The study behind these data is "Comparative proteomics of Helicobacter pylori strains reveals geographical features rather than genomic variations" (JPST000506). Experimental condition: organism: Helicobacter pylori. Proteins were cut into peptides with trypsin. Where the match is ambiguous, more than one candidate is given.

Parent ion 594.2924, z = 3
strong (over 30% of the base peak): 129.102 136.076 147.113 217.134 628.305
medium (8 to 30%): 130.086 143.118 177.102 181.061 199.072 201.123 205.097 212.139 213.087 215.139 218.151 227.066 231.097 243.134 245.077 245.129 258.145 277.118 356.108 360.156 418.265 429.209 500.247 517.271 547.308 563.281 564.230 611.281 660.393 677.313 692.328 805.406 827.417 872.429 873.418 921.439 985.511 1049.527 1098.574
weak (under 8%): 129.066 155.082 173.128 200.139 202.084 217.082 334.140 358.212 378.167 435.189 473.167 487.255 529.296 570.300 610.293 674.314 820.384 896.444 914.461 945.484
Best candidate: EDEYPRETTLESLAK - 0.90
Mods: none; Chemical formula: C76H121N19O30; Mass error: +1.5 ppm; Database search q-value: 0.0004
Fragment matches: 129.102 y1-H2O, 130.086 y1-NH3, 136.076 immonium Y, 147.113 y1, 200.139 y2-H2O, 201.123 y2-NH3, 217.082 a2, 218.151 y2, 227.066 b2-H2O, 245.077 b2, 356.108 b3-H2O, 418.265 y4, 529.296 y5-H2O, 547.308 y5, 660.393 y6